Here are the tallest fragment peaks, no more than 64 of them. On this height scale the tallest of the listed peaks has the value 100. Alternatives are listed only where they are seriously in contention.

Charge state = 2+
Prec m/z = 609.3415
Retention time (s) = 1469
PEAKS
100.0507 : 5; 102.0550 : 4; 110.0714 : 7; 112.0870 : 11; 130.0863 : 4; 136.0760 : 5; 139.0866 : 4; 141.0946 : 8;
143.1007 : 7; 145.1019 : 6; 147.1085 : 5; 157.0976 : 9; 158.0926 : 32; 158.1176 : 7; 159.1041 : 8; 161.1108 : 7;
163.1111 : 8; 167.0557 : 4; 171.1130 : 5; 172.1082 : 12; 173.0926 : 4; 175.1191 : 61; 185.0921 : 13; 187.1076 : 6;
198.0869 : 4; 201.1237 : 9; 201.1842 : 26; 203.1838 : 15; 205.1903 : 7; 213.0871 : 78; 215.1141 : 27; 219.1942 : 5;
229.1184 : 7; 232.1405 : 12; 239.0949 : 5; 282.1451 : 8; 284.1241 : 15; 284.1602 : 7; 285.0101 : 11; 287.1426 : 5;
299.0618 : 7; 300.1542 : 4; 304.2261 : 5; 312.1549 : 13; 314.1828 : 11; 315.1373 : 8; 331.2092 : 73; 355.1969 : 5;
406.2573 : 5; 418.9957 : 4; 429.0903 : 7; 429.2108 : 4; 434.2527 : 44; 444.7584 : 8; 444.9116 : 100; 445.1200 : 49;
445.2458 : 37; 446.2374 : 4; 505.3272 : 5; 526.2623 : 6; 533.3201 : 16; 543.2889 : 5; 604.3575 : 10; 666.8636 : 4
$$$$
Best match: (+304.21)-EVAAPDVGR [0.99]
Modifications: an iTRAQ 8-plex tag on the N-terminus; Elemental formula: C45[13C]7H88N15[15N]O17; Calculated mass: 1216.6719 Da; Precursor error: -2.8 ppm; Explained intensity: 39%; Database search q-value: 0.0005; Neutral mass: 1216.668 Da
Assigned peaks: {"imm E": 102.0550, "imm R-17": 112.0870, "y1-17": 158.0926, "y1": 175.1191, "y2-17": 215.1141, "y2": 232.1405, "int. APD": 284.1241, "int. PDV": 312.1549, "y3-17": 314.1828, "y3": 331.2092, "a1": 406.2573, "y4-17": 429.2108, "b1": 434.2527, "y4": 446.2374, "a2": 505.3272, "y5-17": 526.2623, "b2": 533.3201, "y5": 543.2889, "b3": 604.3575}

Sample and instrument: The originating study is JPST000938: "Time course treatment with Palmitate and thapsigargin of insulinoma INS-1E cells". Material from Rattus rattus was analysed. Sample details: material: INS-1E insulinoma cells; strain: INS-1E. The peptides result from digestion with trypsin. Acquisition details: instrument LTQ Orbitrap Velos, fragmentation HCD.